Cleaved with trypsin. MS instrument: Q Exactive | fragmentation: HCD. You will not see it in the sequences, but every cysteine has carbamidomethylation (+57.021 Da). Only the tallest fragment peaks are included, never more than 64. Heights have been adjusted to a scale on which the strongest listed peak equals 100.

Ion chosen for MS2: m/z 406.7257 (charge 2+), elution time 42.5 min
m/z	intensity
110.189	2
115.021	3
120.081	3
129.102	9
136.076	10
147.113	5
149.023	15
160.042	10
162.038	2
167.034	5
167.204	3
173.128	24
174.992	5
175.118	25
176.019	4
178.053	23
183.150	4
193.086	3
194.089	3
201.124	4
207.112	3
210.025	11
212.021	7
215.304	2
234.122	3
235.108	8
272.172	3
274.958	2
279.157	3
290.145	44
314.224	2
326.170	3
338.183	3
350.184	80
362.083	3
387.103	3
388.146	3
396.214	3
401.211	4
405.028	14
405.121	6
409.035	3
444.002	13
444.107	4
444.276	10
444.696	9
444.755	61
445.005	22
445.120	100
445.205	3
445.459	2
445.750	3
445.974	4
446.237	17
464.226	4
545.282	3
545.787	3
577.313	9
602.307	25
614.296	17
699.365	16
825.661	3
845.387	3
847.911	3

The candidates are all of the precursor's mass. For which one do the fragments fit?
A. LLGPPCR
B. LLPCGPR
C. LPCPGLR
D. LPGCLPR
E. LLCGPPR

D. A count of matched b and y ions gives 3 for A, 4 for B, 4 for C, 6 for D and 4 for E.

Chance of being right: 95%
Assignments:
y1 175.118
a2 183.150
y2 272.172
y6²⁺ 350.184
y4 545.282
y5 602.307
y6 699.365